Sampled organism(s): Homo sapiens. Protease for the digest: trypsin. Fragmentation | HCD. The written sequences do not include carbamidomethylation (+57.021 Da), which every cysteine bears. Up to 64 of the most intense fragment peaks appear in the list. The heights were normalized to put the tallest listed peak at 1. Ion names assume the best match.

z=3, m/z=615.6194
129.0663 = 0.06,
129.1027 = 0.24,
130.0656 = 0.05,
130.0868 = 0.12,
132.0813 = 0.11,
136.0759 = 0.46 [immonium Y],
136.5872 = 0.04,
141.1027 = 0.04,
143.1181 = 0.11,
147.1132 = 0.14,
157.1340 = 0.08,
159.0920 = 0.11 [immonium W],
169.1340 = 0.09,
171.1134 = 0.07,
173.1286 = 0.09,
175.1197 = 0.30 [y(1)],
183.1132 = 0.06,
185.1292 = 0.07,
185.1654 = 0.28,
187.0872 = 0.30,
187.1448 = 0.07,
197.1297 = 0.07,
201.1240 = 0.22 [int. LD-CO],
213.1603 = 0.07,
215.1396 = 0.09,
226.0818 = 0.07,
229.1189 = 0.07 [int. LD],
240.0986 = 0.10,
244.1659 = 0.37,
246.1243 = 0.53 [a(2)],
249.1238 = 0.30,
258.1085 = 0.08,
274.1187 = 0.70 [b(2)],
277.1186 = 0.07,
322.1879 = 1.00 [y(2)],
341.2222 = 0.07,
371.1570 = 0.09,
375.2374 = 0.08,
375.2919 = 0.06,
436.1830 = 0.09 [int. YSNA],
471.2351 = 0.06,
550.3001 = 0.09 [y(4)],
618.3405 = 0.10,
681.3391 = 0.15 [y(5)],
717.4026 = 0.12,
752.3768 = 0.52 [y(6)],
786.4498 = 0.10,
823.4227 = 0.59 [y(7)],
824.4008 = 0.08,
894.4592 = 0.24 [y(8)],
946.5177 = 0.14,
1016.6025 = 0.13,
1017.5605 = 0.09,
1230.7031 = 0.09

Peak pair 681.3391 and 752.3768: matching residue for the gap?
The interval measures 71.0377 and matches alanine (A), residue mass 71.0371.

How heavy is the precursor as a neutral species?
1843.836 Da, obtained as 3 × (m/z − 1.00728).

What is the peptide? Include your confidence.
#1 SWYSNANQAAAMLDFR (99%)

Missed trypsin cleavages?
Missed cleavages: none.

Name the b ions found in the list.
b2.

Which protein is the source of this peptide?
Hephaestin (HEPH, Q9BQS7), residues 590 to 605.